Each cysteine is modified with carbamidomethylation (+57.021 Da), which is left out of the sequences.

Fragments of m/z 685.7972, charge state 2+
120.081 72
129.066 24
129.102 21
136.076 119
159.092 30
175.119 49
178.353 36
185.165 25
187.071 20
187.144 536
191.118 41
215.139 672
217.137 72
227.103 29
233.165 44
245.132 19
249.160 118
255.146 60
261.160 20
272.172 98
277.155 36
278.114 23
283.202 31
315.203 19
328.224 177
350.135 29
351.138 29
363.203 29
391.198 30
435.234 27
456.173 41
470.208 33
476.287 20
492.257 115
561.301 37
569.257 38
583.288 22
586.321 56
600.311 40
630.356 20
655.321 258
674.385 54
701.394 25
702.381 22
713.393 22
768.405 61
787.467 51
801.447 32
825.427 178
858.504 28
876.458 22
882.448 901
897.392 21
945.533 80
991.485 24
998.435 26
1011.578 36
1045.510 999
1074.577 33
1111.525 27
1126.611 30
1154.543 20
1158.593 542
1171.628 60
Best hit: NPEDIPWGEAGAD (30%); alternatively other (70%)
Precursor neutral mass: 1369.580 Da
Ions assigned:
m/z 456.173: b_4
m/z 569.257: b_5
m/z 159.092: W immonium
m/z 897.392: y_9-H2O
m/z 187.071: y_2-H2O

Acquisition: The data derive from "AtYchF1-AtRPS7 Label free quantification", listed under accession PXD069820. The sample comes from Arabidopsis thaliana. Sample details: material: whole seedlings; time: 11 days old. The sample was digested using trypsin. Note that the data were acquired on Orbitrap Fusion Lumos with HCD fragmentation.